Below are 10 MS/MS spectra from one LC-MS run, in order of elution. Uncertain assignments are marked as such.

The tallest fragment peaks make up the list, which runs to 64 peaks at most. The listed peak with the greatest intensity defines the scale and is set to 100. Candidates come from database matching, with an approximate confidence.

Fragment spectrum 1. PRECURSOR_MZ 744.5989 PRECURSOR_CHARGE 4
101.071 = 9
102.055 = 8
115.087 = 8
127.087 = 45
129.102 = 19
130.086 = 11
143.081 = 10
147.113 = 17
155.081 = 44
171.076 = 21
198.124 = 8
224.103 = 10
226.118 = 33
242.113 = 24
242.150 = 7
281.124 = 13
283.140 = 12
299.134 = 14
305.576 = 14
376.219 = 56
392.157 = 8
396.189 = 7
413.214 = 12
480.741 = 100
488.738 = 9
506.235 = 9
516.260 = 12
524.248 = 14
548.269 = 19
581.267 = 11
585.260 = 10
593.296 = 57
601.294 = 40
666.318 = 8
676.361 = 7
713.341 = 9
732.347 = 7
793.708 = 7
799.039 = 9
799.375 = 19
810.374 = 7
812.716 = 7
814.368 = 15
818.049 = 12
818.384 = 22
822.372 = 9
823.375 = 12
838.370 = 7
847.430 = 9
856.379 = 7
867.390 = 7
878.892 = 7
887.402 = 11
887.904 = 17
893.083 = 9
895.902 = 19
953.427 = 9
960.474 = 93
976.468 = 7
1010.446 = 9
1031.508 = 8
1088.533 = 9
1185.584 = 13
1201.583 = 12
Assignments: 147.11 -> y1 +K; 376.22 -> y4 +TGA; 548.27 -> y6 +GD; 676.36 -> y7 +K; 847.43 -> y9 +GN; 960.47 -> y10 +P[Oxidation]; 480.74 -> y10²⁺; 1031.51 -> y11 +A; 516.26 -> y11²⁺; 1088.53 -> y12 +G; 1201.58 -> y13 +P[Oxidation]; 601.29 -> y13²⁺; 713.34 -> y23³⁺; 732.35 -> y24³⁺ +G; 799.04 -> y26³⁺ +P[Oxidation]S; 818.05 -> y27³⁺ +G; 893.08 -> y29³⁺ +PQ; 155.08 -> b2 +GP; 242.11 -> b3 +S; 299.13 -> b4 +G; 396.19 -> b5 +P; 524.25 -> b6 +Q; 581.27 -> b7 +G; 838.37 -> b10 +P[Oxidation]SG; 823.38 -> b19²⁺; 887.90 -> b20²⁺ +E; 867.39 -> b29³⁺; 129.10 -> y1-H2O; 130.09 -> y1-NH3; 224.10 -> b3-H2O; 281.12 -> b4-H2O; 506.24 -> b6-H2O; 814.37 -> b19-H2O²⁺; 878.89 -> b20-H2O²⁺; 127.09 -> a2; 810.37 -> a10; 143.08 -> internal-GP[Oxidation]-CO; 171.08 -> internal-GP[Oxidation]; 198.12 -> internal-PQ-CO; 226.12 -> internal-PQ; 283.14 -> internal-GPQ; 413.21 -> internal-P[Oxidation]GNK; 585.26 -> internal-P[Oxidation]GNKGD; 101.07 -> immonium Q; 102.06 -> immonium E; 799.38 -> y26³⁺+i; 818.38 -> y27³⁺+i
Putative peptide: GPSGPQGP[Oxidation]SGPP[Oxidation]GPKGNSGEP[Oxidation]GAP[Oxidation]GNKGDTGAK [outside chance, 25%] or GPSGPQGPSGP[Oxidation]P[Oxidation]GPKGNSGEP[Oxidation]GAP[Oxidation]GNKGDTGAK [outside chance, 20%] or GPSGPQGPSGPP[Oxidation]GP[Oxidation]KGNSGEP[Oxidation]GAP[Oxidation]GNKGDTGAK [outside chance, 20%]

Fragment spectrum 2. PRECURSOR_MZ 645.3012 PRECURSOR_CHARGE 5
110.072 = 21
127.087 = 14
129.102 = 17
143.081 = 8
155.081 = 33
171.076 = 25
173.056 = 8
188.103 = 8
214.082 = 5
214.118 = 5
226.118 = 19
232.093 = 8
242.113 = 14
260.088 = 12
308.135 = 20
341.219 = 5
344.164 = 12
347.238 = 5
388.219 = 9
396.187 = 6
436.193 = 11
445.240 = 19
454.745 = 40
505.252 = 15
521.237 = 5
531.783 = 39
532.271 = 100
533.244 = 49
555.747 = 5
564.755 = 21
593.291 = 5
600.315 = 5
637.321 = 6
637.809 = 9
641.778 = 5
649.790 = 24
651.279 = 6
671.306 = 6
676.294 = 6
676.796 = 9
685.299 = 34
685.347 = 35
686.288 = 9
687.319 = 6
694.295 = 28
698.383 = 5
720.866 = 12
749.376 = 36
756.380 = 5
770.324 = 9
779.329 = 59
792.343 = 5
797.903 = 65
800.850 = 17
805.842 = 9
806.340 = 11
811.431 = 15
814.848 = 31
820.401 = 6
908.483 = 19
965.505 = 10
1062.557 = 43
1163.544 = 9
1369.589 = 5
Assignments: 388.22 -> y4; 445.24 -> y5 +G; 698.38 -> y8 +GPV; 811.43 -> y9 +P[Oxidation]; 908.48 -> y10 +P; 454.75 -> y10²⁺; 965.51 -> y11 +G; 1062.56 -> y12 +P; 531.78 -> y12²⁺; 600.32 -> y13²⁺ +H; 685.35 -> y15²⁺ +P[Oxidation]G; 720.87 -> y16²⁺ +A; 749.38 -> y17²⁺ +G; 797.90 -> y18²⁺ +P; 532.27 -> y18³⁺; 173.06 -> b2 +DG; 260.09 -> b3 +S; 694.30 -> b15²⁺; 779.33 -> b17²⁺ +P[Oxidation]G; 814.85 -> b18²⁺ +A; 129.10 -> y1-H2O; 214.12 -> y5-H2O²⁺; 641.78 -> b14-H2O²⁺; 770.32 -> b17-H2O²⁺; 805.84 -> b18-H2O²⁺; 806.34 -> b18-NH3²⁺; 232.09 -> a3; 127.09 -> internal-PG-CO; 143.08 -> internal-P[Oxidation]G-CO; 155.08 -> internal-PG; 171.08 -> internal-P[Oxidation]G; 226.12 -> internal-GAP; 242.11 -> internal-P[Oxidation]GA; 308.14 -> internal-P[Oxidation]GH; 396.19 -> internal-P[Oxidation]GAPG; 533.24 -> internal-PGAP[Oxidation]GH; 110.07 -> immonium H
Putative peptide: DGSP[Oxidation]GGKGDRGENGSP[Oxidation]GAPGAP[Oxidation]GHPGPP[Oxidation]GPVGPSGK [outside chance, 30%]

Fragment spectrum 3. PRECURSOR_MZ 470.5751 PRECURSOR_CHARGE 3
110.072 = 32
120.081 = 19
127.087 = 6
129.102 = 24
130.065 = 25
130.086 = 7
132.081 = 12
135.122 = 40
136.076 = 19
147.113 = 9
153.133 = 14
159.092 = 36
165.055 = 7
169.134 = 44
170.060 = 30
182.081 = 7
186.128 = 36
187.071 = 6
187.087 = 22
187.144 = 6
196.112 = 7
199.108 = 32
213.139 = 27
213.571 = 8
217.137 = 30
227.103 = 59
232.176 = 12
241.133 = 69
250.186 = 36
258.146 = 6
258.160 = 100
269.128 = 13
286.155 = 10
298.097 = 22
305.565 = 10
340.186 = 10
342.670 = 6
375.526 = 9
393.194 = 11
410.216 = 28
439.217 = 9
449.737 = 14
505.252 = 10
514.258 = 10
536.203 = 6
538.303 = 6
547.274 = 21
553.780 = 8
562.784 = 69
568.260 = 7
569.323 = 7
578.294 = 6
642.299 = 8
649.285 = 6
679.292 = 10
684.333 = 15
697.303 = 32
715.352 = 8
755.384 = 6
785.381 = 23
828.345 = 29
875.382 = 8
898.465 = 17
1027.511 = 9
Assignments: 153.13 -> y1 +K[Label:13C(6)]; 250.19 -> y2 +P; 410.22 -> y3 +C[Carbamidomethyl]; 547.27 -> y4 +H; 684.33 -> y5 +H; 342.67 -> y5²⁺; 785.38 -> y6 +T; 393.19 -> y6²⁺; 898.47 -> y7 +I; 449.74 -> y7²⁺; 1027.51 -> y8 +E; 514.26 -> y8²⁺; 562.78 -> y9²⁺ +P; 375.53 -> y9³⁺; 286.16 -> b2 +WV; 135.12 -> y1-H2O; 232.18 -> y2-H2O; 505.25 -> y8-H2O²⁺; 553.78 -> y9-H2O²⁺; 258.16 -> a2; 340.19 -> internal-PEI; 536.20 -> internal-THHC[Carbamidomethyl]; 578.29 -> internal-PEITH; 715.35 -> internal-PEITHH; 110.07 -> immonium H; 159.09 -> immonium W
Putative peptide: WVPEITHHC[Carbamidomethyl]PK[Label:13C(6)] [secure, 99%]

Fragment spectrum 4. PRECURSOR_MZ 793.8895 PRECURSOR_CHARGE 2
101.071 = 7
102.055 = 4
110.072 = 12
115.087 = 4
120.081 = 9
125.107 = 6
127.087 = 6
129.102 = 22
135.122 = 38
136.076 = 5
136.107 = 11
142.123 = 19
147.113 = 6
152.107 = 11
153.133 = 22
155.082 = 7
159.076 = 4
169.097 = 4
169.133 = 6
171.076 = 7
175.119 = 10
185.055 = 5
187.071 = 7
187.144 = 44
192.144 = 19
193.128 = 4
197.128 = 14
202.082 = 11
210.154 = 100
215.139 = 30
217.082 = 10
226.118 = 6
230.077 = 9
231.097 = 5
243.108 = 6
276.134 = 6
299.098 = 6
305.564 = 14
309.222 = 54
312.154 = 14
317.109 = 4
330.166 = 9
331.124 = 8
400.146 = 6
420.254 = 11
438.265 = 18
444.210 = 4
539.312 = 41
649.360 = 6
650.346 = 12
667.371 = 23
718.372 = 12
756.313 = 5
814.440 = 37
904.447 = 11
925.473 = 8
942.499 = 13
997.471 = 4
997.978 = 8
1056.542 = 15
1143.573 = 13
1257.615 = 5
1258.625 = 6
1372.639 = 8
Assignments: 153.13 -> y1 +K[Label:13C(6)]; 210.15 -> y2 +G; 309.22 -> y3 +V; 438.27 -> y4 +E; 539.31 -> y5 +T; 667.37 -> y6 +Q; 814.44 -> y7 +F; 942.50 -> y8 +Q; 1056.54 -> y9 +N; 1143.57 -> y10 +S; 1257.62 -> y11 +N; 1372.64 -> y12 +D; 215.14 -> b2 +LT; 330.17 -> b3 +D; 444.21 -> b4 +N; 135.12 -> y1-H2O; 136.11 -> y1-NH3; 192.14 -> y2-H2O; 193.13 -> y2-NH3; 420.25 -> y4-H2O; 649.36 -> y6-H2O; 650.35 -> y6-NH3; 925.47 -> y8-NH3; 197.13 -> b2-H2O; 312.15 -> b3-H2O; 756.31 -> b7-NH3; 187.14 -> a2; 202.08 -> internal-NS; 217.08 -> internal-TD; 230.08 -> internal-DN; 231.10 -> internal-TE; 243.11 -> internal-NQ; 276.13 -> internal-QF; 299.10 -> internal-DNS-H2O; 317.11 -> internal-DNS; 331.12 -> internal-TDN; 101.07 -> immonium Q; 102.06 -> immonium E; 120.08 -> immonium F; 1258.63 -> y11+i
Putative peptide: LTDNSNQFQTEVGK[Label:13C(6)] [secure, 99%]

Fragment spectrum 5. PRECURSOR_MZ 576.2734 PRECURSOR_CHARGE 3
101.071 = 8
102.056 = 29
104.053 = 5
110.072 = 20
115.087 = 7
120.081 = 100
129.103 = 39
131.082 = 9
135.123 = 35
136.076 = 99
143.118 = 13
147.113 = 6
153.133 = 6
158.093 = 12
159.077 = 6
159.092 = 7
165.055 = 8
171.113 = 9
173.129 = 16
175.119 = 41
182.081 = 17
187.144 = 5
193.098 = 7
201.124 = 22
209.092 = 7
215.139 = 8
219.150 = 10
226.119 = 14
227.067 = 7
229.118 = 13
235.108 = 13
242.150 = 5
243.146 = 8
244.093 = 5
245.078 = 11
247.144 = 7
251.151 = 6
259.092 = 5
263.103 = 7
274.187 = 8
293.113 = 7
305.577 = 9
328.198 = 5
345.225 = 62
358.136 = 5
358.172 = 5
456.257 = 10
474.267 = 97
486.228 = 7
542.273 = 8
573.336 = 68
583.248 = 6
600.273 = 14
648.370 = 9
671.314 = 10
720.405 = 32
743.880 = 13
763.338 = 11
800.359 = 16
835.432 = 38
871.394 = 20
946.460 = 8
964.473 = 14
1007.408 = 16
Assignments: 175.12 -> y1 +R; 345.23 -> y3 +GL; 474.27 -> y4 +E; 573.34 -> y5 +V; 720.41 -> y6 +F; 835.43 -> y7 +D; 964.47 -> y8 +E; 243.15 -> b2 +NK; 358.17 -> b3 +D; 486.23 -> b4 +Q; 600.27 -> b6 +GG; 763.34 -> b7 +Y; 1007.41 -> b9 +ED; 158.09 -> y1-NH3; 328.20 -> y3-NH3; 456.26 -> y4-H2O; 946.46 -> y8-H2O; 226.12 -> b2-NH3; 235.11 -> b4-NH3²⁺; 583.25 -> b6-NH3; 143.12 -> internal-GL-CO; 171.11 -> internal-GL; 201.12 -> internal-VE-CO; 219.15 -> internal-FV-CO; 227.07 -> internal-ED-H2O; 229.12 -> internal-VE; 244.09 -> internal-DQ; 245.08 -> internal-ED; 247.14 -> internal-FV; 263.10 -> internal-DF; 293.11 -> internal-YE; 358.14 -> internal-DQGG; 101.07 -> immonium Q; 102.06 -> immonium E; 120.08 -> immonium F; 136.08 -> immonium Y
Putative peptide: NKDQGGYEDFVEGLR [secure, 99%]

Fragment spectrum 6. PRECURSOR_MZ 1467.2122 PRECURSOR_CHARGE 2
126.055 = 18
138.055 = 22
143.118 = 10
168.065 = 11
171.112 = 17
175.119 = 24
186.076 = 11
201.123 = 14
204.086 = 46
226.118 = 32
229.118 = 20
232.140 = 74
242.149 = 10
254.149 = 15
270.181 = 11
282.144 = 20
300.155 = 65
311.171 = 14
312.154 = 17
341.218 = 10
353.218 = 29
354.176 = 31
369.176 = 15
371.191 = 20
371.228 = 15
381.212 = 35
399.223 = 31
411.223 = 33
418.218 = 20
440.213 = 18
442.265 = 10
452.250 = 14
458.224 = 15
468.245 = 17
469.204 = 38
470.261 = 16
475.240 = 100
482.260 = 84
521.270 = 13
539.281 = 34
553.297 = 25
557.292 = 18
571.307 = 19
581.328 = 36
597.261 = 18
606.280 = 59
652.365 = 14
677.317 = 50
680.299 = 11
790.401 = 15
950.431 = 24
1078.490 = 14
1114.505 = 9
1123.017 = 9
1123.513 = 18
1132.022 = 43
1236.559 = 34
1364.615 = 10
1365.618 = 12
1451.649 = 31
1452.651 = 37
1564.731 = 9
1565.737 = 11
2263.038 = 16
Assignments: 175.12 -> y1 +R; 232.14 -> y2 +G; 418.22 -> y3 +W; 475.24 -> y4 +G; 606.28 -> y5 +M; 677.32 -> y6 +A; 790.40 -> y7 +L; 950.43 -> y8 +C[Carbamidomethyl]; 1078.49 -> y9 +Q; 1236.56 -> y11 +GT; 1364.62 -> y12 +Q; 1451.65 -> y13 +S; 1564.73 -> y14 +L; 229.12 -> b2 +EV; 300.16 -> b3 +A; 399.22 -> b4 +V; 470.26 -> b5 +A; 557.29 -> b6 +S; 1123.02 -> y20-NH3²⁺; 282.14 -> b3-H2O; 381.21 -> b4-H2O; 452.25 -> b5-H2O; 539.28 -> b6-H2O; 652.37 -> b7-H2O; 201.12 -> a2; 371.23 -> a4; 442.27 -> a5; 143.12 -> internal-VA-CO; 171.11 -> internal-VA; 226.12 -> internal-PQ; 242.15 -> internal-AVA; 270.18 -> internal-VAV; 341.22 -> internal-VAVA; 354.18 -> internal-PQQ; 458.22 -> internal-DQTL; 469.20 -> internal-PQQD; 597.26 -> internal-PQQDQ; 1123.51 -> y20-NH3²⁺+i; 1365.62 -> y12+i; 1452.65 -> y13+i; 1565.74 -> y14+i
Putative peptide: EVAVASLPQQDQTLSQGTQC[Carbamidomethyl]LAMGWGR picked at isotope +2 [outside chance, 35%] or EVAVASLPQQDQ[Deamidated]TLSQGTQC[Carbamidomethyl]LAMGWGR picked at isotope +1 [outside chance, 20%] or EVAVASLPQ[Deamidated]QDQTLSQGTQC[Carbamidomethyl]LAMGWGR picked at isotope +1 [outside chance, 20%] or EVAVASLPQQ[Deamidated]DQTLSQGTQC[Carbamidomethyl]LAMGWGR picked at isotope +1 [outside chance, 20%]

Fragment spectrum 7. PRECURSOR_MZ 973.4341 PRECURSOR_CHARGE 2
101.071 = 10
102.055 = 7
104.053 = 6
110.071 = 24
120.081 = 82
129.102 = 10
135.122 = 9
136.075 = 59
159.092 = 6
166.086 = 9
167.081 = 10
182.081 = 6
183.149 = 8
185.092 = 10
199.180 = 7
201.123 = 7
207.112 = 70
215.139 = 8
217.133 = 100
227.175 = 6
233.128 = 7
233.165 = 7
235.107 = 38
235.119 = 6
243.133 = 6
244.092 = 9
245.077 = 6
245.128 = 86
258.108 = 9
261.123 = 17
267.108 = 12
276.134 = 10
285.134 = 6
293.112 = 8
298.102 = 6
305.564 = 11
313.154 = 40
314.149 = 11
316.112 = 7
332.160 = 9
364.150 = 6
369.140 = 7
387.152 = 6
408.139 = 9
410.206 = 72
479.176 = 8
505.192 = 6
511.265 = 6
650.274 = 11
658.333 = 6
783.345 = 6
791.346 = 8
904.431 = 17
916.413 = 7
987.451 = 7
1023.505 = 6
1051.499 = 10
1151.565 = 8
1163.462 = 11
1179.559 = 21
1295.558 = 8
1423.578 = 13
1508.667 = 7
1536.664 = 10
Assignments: 166.09 -> y1 +F; 313.15 -> y2 +F; 410.21 -> y3 +P; 235.11 -> b2 +AY; 364.15 -> b3 +E; 479.18 -> b4 +D; 1163.46 -> b10; 1423.58 -> b12 +PY; 1536.66 -> b13 +I; 207.11 -> a2; 1508.67 -> a13; 217.13 -> internal-PF-CO; 233.13 -> internal-PY-CO; 235.12 -> internal-HP; 245.08 -> internal-ED; 245.13 -> internal-PF; 258.11 -> internal-DAA; 261.12 -> internal-PY; 285.13 -> internal-FH; 293.11 -> internal-YE; 298.10 -> internal-EDA-H2O; 316.11 -> internal-EDA; 387.15 -> internal-EDAA; 408.14 -> internal-YED; 511.27 -> internal-HPYI; 102.06 -> immonium E; 110.07 -> immonium H; 120.08 -> immonium F; 136.08 -> immonium Y
Putative peptide: AYEDAAEEFHPYIPFF [secure, 99%]

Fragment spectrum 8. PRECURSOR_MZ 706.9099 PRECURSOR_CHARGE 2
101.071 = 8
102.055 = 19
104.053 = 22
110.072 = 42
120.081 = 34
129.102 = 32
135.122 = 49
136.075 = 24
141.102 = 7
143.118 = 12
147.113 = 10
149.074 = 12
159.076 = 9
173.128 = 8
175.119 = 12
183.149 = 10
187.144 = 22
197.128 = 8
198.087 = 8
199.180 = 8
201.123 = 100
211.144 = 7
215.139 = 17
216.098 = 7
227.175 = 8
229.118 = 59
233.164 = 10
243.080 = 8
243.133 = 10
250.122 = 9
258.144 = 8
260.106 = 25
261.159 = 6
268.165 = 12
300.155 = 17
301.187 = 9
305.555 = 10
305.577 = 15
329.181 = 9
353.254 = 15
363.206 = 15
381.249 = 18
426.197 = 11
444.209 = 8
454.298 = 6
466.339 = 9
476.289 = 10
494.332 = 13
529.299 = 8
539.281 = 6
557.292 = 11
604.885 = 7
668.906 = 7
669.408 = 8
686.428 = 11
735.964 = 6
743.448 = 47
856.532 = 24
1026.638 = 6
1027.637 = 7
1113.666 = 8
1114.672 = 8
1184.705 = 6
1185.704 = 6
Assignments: 147.11 -> y1 +K; 250.12 -> y2 +C; 363.21 -> y3 +L; 476.29 -> y4 +I; 686.43 -> y6 +PL; 743.45 -> y7 +G; 856.53 -> y8 +I; 1026.64 -> y10 +GL; 1113.67 -> y11 +S; 1184.71 -> y12 +A; 229.12 -> b2 +DI; 300.16 -> b3 +A; 444.21 -> b5 +SG; 557.29 -> b6 +L; 129.10 -> y1-H2O; 426.20 -> b5-H2O; 539.28 -> b6-H2O; 201.12 -> a2; 529.30 -> a6; 198.09 -> internal-ASG-H2O; 216.10 -> internal-ASG; 258.14 -> internal-SGL; 268.17 -> internal-IGP; 329.18 -> internal-IASG; 381.25 -> internal-LIGP; 1027.64 -> y10+i; 1114.67 -> y11+i; 1185.70 -> y12+i
Putative peptide: DIASGLIGPLILCK [secure, 99%]

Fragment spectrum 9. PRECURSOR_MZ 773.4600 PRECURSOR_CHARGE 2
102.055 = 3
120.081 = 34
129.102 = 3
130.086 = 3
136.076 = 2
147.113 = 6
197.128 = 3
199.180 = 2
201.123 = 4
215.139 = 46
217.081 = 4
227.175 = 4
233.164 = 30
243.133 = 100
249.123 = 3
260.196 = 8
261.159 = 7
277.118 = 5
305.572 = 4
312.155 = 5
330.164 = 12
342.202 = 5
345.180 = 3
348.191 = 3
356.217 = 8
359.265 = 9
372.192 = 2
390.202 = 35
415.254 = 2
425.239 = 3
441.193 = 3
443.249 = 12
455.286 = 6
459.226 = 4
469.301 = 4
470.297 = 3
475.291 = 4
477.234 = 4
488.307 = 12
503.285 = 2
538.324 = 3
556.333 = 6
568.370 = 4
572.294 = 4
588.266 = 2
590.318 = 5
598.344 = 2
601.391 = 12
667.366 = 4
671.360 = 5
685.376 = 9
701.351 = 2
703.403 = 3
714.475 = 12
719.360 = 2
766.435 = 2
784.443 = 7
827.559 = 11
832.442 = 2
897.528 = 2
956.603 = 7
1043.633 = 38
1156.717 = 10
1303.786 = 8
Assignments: 147.11 -> y1 +K; 260.20 -> y2 +L; 359.27 -> y3 +V; 488.31 -> y4 +E; 601.39 -> y5 +I; 714.48 -> y6 +I; 827.56 -> y7 +I; 956.60 -> y8 +E; 1043.63 -> y9 +S; 1156.72 -> y10 +I; 1303.79 -> y11 +F; 243.13 -> b2 +LE; 390.20 -> b3 +F; 503.29 -> b4 +I; 590.32 -> b5 +S; 719.36 -> b6 +E; 832.44 -> b7 +I; 129.10 -> y1-H2O; 130.09 -> y1-NH3; 470.30 -> y4-H2O; 372.19 -> b3-H2O; 701.35 -> b6-H2O; 215.14 -> a2; 475.29 -> a4; 199.18 -> internal-II-CO; 201.12 -> internal-IS; 217.08 -> internal-SE; 227.18 -> internal-II; 233.16 -> internal-FI-CO; 249.12 -> internal-EF-CO; 261.16 -> internal-FI; 277.12 -> internal-EF; 312.16 -> internal-ISE-H2O; 330.16 -> internal-ISE; 342.20 -> internal-IEV; 348.19 -> internal-FIS; 356.22 -> internal-EII; 443.25 -> internal-ISEI; 455.29 -> internal-IIEV; 469.30 -> internal-EIII; 477.23 -> internal-EFIS; 102.06 -> immonium E; 120.08 -> immonium F
Putative peptide: LEFISEIIIEVLK [secure, 99%]

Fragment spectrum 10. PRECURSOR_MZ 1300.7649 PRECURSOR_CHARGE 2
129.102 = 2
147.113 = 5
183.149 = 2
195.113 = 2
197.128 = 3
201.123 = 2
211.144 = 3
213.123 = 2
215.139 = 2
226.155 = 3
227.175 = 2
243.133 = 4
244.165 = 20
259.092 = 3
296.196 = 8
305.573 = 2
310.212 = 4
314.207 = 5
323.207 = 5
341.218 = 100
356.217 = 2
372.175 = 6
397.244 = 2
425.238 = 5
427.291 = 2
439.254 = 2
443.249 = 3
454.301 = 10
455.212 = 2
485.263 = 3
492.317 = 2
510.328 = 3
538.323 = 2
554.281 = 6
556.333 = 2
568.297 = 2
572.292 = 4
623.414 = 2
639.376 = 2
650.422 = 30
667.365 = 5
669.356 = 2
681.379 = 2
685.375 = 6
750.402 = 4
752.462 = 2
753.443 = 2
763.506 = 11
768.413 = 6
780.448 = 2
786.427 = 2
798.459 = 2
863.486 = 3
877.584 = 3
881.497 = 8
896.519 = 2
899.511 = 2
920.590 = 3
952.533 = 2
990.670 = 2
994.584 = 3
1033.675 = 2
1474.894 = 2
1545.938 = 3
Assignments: 147.11 -> y1 +K; 244.17 -> y2 +P; 341.22 -> y3 +P; 454.30 -> y4 +L; 650.42 -> y6 +PV; 763.51 -> y7 +L; 920.59 -> y8 +R[Deamidated]; 1033.68 -> y9 +L; 201.12 -> b2 +LS; 314.21 -> b3 +L; 427.29 -> b4 +L; 556.33 -> b5 +E; 685.38 -> b6 +E; 798.46 -> b7 +L; 899.51 -> b8 +T; 129.10 -> y1-H2O; 226.16 -> y2-H2O; 323.21 -> y3-H2O; 296.20 -> b3-H2O; 538.32 -> b5-H2O; 667.37 -> b6-H2O; 780.45 -> b7-H2O; 881.50 -> b8-H2O; 994.58 -> b9-H2O; 183.15 -> internal-LP-CO; 195.11 -> internal-PP; 197.13 -> internal-PV; 211.14 -> internal-LP; 215.14 -> internal-LT; 227.18 -> internal-LL; 243.13 -> internal-LE; 259.09 -> internal-EE; 310.21 -> internal-LPV; 356.22 -> internal-LLE; 372.18 -> internal-LEE; 443.25 -> internal-SLLE; 485.26 -> internal-LLEE
Putative peptide: LSLLEELTLAENQLLR[Deamidated]LPVLPPK [probable, 90%]

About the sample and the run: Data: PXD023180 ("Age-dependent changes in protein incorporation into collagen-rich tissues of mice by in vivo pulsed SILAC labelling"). organism=Mus musculus. Sample details: treatment: pulsed SILAC heavy lysine diet. enzyme=trypsin. Fragment ions were generated by HCD.